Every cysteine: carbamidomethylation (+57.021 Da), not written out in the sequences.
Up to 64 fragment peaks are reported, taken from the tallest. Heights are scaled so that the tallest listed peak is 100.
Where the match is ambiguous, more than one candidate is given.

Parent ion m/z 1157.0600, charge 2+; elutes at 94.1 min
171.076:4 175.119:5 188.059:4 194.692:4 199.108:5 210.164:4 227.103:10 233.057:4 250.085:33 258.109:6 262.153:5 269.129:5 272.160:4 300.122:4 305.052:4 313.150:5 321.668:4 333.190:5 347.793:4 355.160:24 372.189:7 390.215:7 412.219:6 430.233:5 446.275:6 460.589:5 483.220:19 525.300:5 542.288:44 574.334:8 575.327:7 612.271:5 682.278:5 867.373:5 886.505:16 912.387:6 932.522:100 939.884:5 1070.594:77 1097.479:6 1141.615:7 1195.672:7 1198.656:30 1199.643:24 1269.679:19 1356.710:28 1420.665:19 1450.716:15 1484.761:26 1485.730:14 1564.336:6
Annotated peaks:
- y1+ +R, 175.119
- y2+ +S, 262.153
- y3+ +A, 333.190
- y4+ +L, 446.275
- y8+, 886.505
- y10+ +PS, 1070.594
- y11+ +A, 1141.615
- y12+ +G, 1198.656
- y13+ +A, 1269.679
- y14+ +S, 1356.710
- y16+ +GA, 1484.761
- b6-NH3+, 682.278
- internal-EGA, 258.109
- internal-LAS, 272.160
- internal-GAPS, 313.150
- internal-PEQ, 355.160
- internal-PEQQ, 483.220
ID: SEPEQQEGASAGAPSPTLELASR with an M+1 precursor (0.90)
PTMs: none; Elemental formula: C95H154N28O39; Theoretical neutral mass: 2311.0928 Da; Intensity explained: 42%; Taxon: Homo sapiens; Observed mass: 2312.105 Da (M+1 peak); Order taken from the database: S1-E7, G8-A9, P14-S15, P16-E19

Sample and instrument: Taxonomy: Homo sapiens. Experimental condition: material: colon mucosa biopsy (sigmoid); clinical group: ulcerative colitis (non-inflamed tissue); method: nanoLC C18, Q Exactive Plus, positive DDA, label-free. The fragmentation method was HCD.